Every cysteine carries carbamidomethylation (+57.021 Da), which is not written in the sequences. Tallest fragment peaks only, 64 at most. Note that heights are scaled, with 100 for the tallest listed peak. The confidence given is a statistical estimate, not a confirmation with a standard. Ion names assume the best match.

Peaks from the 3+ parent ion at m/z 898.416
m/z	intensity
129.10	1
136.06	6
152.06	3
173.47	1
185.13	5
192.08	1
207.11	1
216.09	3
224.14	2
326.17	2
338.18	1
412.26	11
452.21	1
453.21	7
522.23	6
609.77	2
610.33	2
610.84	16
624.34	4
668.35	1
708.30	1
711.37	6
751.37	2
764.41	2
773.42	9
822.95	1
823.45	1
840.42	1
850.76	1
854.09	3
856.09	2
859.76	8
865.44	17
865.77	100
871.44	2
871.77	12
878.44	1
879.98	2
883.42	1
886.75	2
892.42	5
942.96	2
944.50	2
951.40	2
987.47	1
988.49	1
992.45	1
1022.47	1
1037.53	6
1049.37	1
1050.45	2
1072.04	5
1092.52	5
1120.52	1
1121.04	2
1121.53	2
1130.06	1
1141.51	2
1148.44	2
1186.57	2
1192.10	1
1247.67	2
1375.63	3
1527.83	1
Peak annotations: {"y1": 185.13, "y3": 412.26, "y6": 711.37, "y7": 840.42, "y10++": 610.84, "y11++": 668.35, "y13++": 773.42, "y14++": 822.95, "y15++": 879.98, "y16++": 944.50, "y18++": 1037.53, "y19++": 1121.04, "b2": 224.14, "b3": 338.18, "b4": 453.21, "b9": 1049.37, "b10": 1148.44, "b20++": 1141.51, "y13-H2O": 1527.83, "y13-H2O++": 764.41, "y19-H3PO4++": 1072.04, "y21-H3PO4++": 1186.57, "b2-NH3": 207.11, "b5-H3PO4": 522.23, "b7-H3PO4": 708.30, "b9-H3PO4": 951.40, "b10-H3PO4": 1050.45, "b13-H3PO4": 1375.63, "b16-H3PO4++": 878.44, "b17-H3PO4++": 942.96, "b20-H3PO4++": 1092.52, "p-H3PO4+++": 865.77, "p-H2O+++": 892.42, "int PLD": 326.17, "y14++ M+1": 823.45, "y19++ M+1": 1121.53}
Proposed sequence: GR(+10)NDS(ph)GEENVPLDLTR(+10)EPSDNLR(+10)
Probability correct: 99%
PTMs: a heavy SILAC label on R2, phosphorylation on S5, a heavy SILAC label on R16 and a heavy SILAC label on R23; Chemical formula: C86[13C]18H172N23[15N]12O45P; Share of listed intensity explained: 72%; Backbone bonds with an ion: 14 of 22; Protein match: Rapamycin-insensitive companion of mTOR (RICTOR, Q6R327); Protein positions: 17-39; Protein's organism: Homo sapiens; Residues whose order the peaks leave open: G1-R2, G6-E7, P11-L12, L14-R16, P18-D20, N21-L22

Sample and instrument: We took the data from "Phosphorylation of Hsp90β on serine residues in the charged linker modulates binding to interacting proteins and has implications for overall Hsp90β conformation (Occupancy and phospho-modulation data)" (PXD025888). Material from Homo sapiens was analysed. Mass spectrometer used: Orbitrap Fusion.